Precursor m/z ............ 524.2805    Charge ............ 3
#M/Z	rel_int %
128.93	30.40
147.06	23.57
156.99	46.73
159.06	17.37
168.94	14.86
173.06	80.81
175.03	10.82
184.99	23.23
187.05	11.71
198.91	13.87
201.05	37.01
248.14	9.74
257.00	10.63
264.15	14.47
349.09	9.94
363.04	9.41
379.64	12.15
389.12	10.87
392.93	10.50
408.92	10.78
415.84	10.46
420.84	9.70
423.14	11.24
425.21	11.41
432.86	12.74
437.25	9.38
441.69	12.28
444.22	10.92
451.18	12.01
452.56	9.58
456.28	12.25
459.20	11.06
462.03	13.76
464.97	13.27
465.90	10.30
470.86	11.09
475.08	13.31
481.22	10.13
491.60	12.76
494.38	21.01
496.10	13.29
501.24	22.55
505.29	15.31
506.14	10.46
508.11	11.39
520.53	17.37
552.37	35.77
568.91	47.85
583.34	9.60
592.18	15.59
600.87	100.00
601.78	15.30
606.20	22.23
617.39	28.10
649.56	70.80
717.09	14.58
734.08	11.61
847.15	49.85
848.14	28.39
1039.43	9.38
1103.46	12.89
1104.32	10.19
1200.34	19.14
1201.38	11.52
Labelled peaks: 147.06 (y1), 389.12 (y3), 1103.46 (y9), 552.37 (y9(2+)), 600.87 (y10(2+)), 649.56 (y11(2+)), 491.60 (y13(3+)), 187.05 (b2), 159.06 (a2), 1104.32 (y9 iso1)
ID: VSSPPPTIM[Oxidation]QQNKK - 0.90
Mods: oxidation on M9
Elemental formula: C67H115N19O22S
Calculated monoisotopic mass: 1569.8185 Da
Precursor error: +0.8 ppm
Matched intensity: 24%
Bond coverage: 7 of 13
Taxon: Homo sapiens
Order not shown by the fragments: P6-Q11, N12-K13

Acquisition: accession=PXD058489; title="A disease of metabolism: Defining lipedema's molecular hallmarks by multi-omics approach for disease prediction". Sample species: Homo sapiens. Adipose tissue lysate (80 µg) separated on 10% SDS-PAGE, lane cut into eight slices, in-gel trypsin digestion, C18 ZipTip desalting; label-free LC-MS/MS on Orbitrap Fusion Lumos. Conditions of this sample: run type: fraction series; material: subcutaneous adipose tissue; fraction: gel slice 1. For digestion, trypsin was used. Recorded on Orbitrap Fusion Lumos. The fragment scans are low resolution (about ±0.5 m/z).